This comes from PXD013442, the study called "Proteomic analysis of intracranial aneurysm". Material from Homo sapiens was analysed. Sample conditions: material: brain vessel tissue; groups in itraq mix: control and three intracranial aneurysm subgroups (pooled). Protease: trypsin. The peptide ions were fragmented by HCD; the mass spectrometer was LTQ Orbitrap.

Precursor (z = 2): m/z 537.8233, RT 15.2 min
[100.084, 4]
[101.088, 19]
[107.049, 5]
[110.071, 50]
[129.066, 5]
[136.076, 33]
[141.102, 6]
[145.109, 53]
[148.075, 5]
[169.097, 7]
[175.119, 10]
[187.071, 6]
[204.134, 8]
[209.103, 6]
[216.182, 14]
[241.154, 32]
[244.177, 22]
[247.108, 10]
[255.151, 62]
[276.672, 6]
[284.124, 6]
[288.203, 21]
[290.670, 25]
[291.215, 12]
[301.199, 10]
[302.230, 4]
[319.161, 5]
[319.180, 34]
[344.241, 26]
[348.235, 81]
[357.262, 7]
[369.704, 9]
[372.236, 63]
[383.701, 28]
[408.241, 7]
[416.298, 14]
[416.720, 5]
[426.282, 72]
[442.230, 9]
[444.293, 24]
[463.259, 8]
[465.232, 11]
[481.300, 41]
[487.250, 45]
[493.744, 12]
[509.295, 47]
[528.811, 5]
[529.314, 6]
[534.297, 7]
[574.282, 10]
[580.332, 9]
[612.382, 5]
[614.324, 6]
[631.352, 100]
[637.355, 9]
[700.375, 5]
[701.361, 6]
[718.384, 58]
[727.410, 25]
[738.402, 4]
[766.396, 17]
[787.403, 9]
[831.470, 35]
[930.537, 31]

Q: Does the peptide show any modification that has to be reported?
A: Yes, it is modified: an iTRAQ 4-plex tag on the N-terminus, carbamidomethylation on D6 and an iTRAQ 4-plex tag on K7.

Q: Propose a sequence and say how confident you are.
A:
  [iTRAQ4plex]-VLSPAD[Carbamidomethyl]K[iTRAQ4plex]	fairly confident, 90%

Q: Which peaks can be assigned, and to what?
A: 291.215: y1 +K[iTRAQ4plex]; 463.259: y2 +D[Carbamidomethyl]; 534.297: y3 +A; 631.352: y4 +P; 718.384: y5 +S; 831.470: y6 +L; 244.177: b1 +[iTRAQ4plex]-V; 357.262: b2 +L; 444.293: b3 +S; 612.382: b5 +PA; 614.324: y4-NH3; 700.375: y5-H2O; 701.361: y5-NH3; 426.282: b3-H2O; 216.182: a1; 416.298: a3; 529.314: parent-NH3++; 145.109: whole tag

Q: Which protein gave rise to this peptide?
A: Hemoglobin subunit alpha (HBA1, P69905), residues 2 to 8.

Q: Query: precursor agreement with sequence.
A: Expected m/z 537.8235; deviation -0.4 ppm.